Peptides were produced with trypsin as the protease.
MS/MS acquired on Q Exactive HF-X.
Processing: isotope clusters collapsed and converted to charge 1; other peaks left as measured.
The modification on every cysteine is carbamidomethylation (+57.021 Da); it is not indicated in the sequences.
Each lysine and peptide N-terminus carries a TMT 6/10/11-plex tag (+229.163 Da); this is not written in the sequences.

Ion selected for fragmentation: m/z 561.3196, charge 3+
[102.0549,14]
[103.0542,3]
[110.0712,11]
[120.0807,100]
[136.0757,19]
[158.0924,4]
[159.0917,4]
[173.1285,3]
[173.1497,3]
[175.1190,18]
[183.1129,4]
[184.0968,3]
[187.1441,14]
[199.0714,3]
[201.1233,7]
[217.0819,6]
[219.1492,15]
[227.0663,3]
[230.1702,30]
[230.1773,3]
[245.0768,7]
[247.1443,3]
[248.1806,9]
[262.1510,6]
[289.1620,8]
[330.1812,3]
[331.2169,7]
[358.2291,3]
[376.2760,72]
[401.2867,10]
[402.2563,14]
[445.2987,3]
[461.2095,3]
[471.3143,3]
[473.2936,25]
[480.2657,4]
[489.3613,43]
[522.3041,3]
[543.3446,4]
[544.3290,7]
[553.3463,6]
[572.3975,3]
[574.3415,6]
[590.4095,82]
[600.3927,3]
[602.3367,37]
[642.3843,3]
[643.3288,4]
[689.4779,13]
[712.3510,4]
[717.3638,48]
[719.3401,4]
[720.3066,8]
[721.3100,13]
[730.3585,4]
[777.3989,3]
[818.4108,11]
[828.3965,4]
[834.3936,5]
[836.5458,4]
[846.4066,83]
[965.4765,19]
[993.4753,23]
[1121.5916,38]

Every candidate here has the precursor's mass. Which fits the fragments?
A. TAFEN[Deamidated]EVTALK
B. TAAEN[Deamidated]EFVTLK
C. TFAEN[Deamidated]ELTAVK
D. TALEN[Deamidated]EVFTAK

TAAEN[Deamidated]EFVTLK, labeled B.

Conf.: 99%
Fragment assignments:
- Imm-E, 102.0549
- Imm-F, 120.0807
- int VT-CO, 173.1285
- int VT-H2O, 183.1129
- int VT, 201.1233
- int EN[Deamidated]-CO, 217.0819
- int FV-CO, 219.1492
- int EN[Deamidated]-H2O, 227.0663
- tag ion, 230.1702
- int EN[Deamidated], 245.0768
- int FV, 247.1443
- b1, 331.2169
- y1, 376.2760
- b2, 402.2563
- a3, 445.2987
- b3, 473.2936
- y2, 489.3613
- y3-H2O, 572.3975
- a4, 574.3415
- y3, 590.4095
- b4, 602.3367
- y4, 689.4779
- b5, 717.3638
- a6, 818.4108
- b6-H2O, 828.3965
- y5, 836.5458
- b6, 846.4066
- a7, 965.4765
- b7, 993.4753